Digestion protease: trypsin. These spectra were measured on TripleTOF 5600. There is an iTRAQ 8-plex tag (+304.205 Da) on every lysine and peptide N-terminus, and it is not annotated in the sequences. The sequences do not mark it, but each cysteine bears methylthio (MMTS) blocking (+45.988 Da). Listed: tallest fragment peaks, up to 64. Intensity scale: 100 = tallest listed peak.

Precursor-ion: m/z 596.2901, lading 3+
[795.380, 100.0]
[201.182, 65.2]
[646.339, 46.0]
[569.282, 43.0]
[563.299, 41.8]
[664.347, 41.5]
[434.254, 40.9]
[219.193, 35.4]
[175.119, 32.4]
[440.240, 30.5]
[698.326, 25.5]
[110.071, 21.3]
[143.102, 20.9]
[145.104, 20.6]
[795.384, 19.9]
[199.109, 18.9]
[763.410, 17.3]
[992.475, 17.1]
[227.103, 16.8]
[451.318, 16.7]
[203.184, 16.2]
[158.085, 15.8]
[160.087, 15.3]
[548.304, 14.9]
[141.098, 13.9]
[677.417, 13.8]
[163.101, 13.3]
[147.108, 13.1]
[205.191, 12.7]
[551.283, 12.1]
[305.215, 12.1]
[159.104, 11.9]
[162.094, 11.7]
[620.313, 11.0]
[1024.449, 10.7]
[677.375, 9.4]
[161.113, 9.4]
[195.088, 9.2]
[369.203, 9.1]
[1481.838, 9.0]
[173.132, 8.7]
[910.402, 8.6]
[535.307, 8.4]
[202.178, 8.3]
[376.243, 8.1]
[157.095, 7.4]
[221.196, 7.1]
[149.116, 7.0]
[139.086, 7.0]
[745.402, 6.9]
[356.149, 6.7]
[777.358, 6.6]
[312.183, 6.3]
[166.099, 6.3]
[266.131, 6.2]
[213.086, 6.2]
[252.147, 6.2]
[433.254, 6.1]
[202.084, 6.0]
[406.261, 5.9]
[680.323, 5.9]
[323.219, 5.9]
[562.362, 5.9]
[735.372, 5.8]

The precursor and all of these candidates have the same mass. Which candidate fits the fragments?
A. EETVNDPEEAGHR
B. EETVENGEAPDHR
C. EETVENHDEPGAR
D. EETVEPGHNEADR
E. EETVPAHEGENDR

Best fit: A

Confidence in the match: high, 99%
Ions assigned: {"795.380": "y7", "646.339": "b3-H2O", "569.282": "y5", "563.299": "b2", "664.347": "b3", "434.254": "b1", "175.119": "y1", "440.240": "y4", "698.326": "y6", "110.071": "imm H", "199.109": "int PE-CO", "763.410": "b4", "992.475": "b6", "227.103": "int PE", "305.215": "intact tag", "1024.449": "y9", "195.088": "int GH", "369.203": "y3", "910.402": "y8", "535.307": "a2", "745.402": "b4-H2O", "356.149": "int PEE", "777.358": "y7-H2O", "312.183": "y2", "213.086": "int DP", "406.261": "a1", "680.323": "y6-H2O"}